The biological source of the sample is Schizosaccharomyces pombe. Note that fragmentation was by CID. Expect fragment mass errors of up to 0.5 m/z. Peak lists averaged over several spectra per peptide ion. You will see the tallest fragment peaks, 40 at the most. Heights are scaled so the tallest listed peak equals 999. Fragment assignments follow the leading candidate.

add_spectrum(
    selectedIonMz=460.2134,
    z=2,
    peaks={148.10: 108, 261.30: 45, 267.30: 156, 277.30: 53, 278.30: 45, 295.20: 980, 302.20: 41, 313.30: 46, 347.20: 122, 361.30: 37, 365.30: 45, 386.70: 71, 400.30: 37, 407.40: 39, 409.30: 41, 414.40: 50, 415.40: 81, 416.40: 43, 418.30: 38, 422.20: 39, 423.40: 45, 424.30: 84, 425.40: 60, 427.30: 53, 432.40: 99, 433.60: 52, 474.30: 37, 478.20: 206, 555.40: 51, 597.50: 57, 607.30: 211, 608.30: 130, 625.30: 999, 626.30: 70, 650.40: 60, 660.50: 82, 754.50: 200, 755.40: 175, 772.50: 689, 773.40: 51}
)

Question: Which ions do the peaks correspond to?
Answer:
| m/z | ion |
|---|---|
| 625.30 | b_5 |
| 295.20 | y_2 |
| 772.50 | b_6 |
| 607.30 | b_5-H2O |
| 478.20 | b_4 |
| 754.50 | b_6-H2O |
| 347.20 | b_3-H2O |
| 148.10 | y_1 |
| 424.30 | y_3-H2O |
| 626.30 | b_5 isotope |
| 277.30 | y_2-H2O |
| 773.40 | b_6 isotope |
| 555.40 | y_4 |
| 261.30 | b_2-NH3 |
| 365.30 | b_3 |

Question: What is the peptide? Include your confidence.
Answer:
#1 YNSLFFE: 98%